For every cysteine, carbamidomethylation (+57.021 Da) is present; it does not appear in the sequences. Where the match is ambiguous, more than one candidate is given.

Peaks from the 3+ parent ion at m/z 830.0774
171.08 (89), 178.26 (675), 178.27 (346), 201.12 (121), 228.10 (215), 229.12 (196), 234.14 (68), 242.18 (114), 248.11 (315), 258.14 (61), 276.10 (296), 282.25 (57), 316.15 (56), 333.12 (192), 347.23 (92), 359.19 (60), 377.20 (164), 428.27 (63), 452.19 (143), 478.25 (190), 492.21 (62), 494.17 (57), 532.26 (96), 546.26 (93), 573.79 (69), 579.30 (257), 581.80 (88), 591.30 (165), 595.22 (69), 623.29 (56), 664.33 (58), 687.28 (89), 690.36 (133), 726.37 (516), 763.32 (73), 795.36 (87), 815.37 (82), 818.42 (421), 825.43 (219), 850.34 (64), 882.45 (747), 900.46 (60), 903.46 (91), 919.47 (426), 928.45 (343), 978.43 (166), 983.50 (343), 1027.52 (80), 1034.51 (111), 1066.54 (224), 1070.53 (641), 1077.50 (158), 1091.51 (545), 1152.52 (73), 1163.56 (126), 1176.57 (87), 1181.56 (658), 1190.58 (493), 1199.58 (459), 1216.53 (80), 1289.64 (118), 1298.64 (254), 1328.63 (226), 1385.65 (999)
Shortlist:
1. IKWGDAGAEYVVESTGVFTTTEK: firm
Modifications: none
Molecular formula: C112H170N26O38
Calculated monoisotopic mass: 2487.2169 Da
Intensity explained: 50%
Residues whose order the peaks leave open: I1-K2, G4-E9, T21-K23
Fragment assignments:
882.45  y8
1181.56  y11-H2O
1070.53  y10
1091.51  b10
726.37  y6
1190.58  b11
1199.58  y11
928.45  b9
983.50  y9
579.30  y5
1298.64  y12
825.43  y7
229.12  internal-VE
478.25  y4
377.20  y3
201.12  internal-VE-CO
1289.64  b12
242.18  b2
546.26  b10++
234.14  b4-H2O++
428.27  b3
258.14  y2-H2O
900.46  a9
359.19  y3-H2O
316.15  internal-VES

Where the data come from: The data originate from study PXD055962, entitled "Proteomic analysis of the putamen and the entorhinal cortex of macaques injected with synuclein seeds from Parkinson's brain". Sample details: organism: Papio (baboon). Digestion of the proteins employed trypsin. Fragmentation: HCD; instrument: Orbitrap Fusion Lumos.